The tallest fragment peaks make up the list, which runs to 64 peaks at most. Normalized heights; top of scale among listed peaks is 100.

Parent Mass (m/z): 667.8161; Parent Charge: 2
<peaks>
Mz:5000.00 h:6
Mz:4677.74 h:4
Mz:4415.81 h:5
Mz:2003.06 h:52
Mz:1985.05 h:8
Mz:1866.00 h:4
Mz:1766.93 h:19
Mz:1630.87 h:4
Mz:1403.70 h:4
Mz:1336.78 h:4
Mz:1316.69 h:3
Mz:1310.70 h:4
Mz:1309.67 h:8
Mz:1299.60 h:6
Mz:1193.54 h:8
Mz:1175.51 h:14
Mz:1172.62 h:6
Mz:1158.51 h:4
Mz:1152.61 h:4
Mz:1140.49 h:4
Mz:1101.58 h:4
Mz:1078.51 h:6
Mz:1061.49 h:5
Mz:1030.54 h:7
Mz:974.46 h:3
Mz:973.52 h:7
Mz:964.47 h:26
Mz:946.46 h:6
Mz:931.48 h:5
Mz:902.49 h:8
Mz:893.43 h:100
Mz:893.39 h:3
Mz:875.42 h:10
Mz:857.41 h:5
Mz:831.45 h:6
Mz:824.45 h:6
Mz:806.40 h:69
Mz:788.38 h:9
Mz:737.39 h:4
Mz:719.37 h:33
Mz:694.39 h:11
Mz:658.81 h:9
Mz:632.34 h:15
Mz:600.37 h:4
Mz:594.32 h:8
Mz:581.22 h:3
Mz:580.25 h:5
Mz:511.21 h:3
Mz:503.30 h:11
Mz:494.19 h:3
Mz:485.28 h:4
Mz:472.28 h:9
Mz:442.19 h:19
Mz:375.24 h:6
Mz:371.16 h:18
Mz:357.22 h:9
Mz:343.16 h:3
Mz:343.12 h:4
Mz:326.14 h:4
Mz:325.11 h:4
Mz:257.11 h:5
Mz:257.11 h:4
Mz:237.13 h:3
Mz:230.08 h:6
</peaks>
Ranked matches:
* [+42.0106]-VDNASSSEQTVR 99%
Molecular formula: C52H87N17O24
Mass error: +5.0 ppm
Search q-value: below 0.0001
Observed mass: 1333.618 Da
Assignments: 893.43 [y8], 806.40 [y7], 719.37 [y6], 964.47 [y9], 442.19 [b4], 371.16 [b3], 632.34 [y5], 503.30 [y4], 875.42 [y8-H2O], 658.81 [precursor-H2O^2], 357.22 [y3-H2O], 1193.54 [y11], 230.08 [int DN], 1078.51 [y10], 375.24 [y3], 946.46 [y9-H2O], 257.11 [b2], 1061.49 [y10-NH3], 485.28 [y4-H2O], 343.16 [a3], 511.21 [b5-H2O]

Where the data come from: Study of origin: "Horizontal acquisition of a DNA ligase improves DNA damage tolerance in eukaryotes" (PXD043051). The sample was prepared from Adineta vaga. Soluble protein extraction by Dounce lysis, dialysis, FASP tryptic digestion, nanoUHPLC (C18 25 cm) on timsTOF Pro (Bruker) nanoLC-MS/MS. Sample conditions: material: whole animal soluble protein extract. The digest was prepared with trypsin. Instrument used: timsTOF Pro.